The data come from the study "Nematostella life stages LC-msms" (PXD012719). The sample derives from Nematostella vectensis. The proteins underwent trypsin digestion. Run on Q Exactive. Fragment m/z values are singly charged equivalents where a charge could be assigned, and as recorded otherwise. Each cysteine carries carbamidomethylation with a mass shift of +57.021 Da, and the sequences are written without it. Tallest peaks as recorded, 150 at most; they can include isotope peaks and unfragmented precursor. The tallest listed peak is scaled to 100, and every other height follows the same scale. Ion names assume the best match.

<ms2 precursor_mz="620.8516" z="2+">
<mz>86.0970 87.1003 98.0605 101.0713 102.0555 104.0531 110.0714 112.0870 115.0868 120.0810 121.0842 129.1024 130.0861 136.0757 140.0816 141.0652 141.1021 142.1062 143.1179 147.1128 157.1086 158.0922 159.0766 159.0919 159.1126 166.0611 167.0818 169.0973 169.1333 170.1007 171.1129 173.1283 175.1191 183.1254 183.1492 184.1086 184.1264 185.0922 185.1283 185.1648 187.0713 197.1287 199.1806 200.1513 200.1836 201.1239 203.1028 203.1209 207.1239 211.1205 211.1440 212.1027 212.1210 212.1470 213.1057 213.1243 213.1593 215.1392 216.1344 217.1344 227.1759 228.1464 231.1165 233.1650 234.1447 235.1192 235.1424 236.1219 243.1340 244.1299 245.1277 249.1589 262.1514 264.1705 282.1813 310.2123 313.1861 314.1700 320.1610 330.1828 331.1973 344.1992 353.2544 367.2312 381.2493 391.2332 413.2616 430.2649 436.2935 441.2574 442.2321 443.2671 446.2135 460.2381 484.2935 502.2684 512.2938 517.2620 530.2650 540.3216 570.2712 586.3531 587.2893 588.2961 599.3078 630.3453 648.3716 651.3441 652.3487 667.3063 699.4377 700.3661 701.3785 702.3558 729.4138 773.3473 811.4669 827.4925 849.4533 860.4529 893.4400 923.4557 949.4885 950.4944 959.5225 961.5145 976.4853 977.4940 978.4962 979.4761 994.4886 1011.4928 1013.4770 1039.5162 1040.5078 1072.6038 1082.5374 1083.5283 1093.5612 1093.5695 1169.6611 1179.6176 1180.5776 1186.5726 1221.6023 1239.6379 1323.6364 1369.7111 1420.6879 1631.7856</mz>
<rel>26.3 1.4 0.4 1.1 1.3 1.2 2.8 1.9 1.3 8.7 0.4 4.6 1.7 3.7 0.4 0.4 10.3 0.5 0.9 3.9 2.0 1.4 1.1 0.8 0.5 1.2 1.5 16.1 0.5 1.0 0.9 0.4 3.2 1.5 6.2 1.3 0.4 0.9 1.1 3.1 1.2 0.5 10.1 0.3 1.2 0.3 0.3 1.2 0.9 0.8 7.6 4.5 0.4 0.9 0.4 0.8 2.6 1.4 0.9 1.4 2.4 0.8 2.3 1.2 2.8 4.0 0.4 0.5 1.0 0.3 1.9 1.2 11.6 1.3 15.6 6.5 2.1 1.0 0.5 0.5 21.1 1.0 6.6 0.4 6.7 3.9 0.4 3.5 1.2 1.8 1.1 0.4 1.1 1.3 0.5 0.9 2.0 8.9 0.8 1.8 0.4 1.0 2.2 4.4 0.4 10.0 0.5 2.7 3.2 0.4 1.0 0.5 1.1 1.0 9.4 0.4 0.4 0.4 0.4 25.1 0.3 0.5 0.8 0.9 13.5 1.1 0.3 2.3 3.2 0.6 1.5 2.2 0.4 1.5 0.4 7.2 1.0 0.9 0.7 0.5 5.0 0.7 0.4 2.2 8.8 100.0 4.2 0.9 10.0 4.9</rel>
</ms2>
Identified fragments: 147.1128 is y1 +K, 234.1447 is y2 +S, 331.1973 is y3 +P, 460.2381 is y4 +E, 517.2620 is y5 +G, 630.3453 is y6 +I, 729.4138 is y7 +V, 860.4529 is y8 +M, 959.5225 is y9 +V, 1072.6038 is y10 +L, 1169.6611 is y11 +P, 169.0973 is b2 +AP, 282.1813 is b3 +L, 381.2493 is b4 +V, 512.2938 is b5 +M, 129.1024 is y1-H2O, 130.0861 is y1-NH3, 216.1344 is y2-H2O, 313.1861 is y3-H2O, 314.1700 is y3-NH3, 442.2321 is y4-H2O, 264.1705 is b3-H2O, 141.1021 is a2, 353.2544 is a4, 484.2935 is a5, 310.2123 is int. PLV, 330.1828 is int. VMV, 344.1992 is int. LVM, 443.2671 is int. LVMV, 540.3216 is int. PLVMV, 86.0970 is L/I immonium, 102.0555 is E immonium, 104.0531 is M immonium, 87.1003 is L/I immonium 13C, 142.1062 is a2 13C, 170.1007 is b2 13C
Putative peptide: APLVMVIGEPSK, 0.99
Modified residues: none | Calculated mass: 1239.6897 Da | Precursor mass error: -0.8 ppm | Intensity explained: 42% | Cleavages seen: 11 of 11 | Protein: Peptidase M16 C-terminal domain-containing protein (NEMVEDRAFT_v1g246739, A7SQB7) | Location: 482-493 | Species: Nematostella vectensis | Measured neutral mass: 1239.689 Da | Stretches of unproven order: none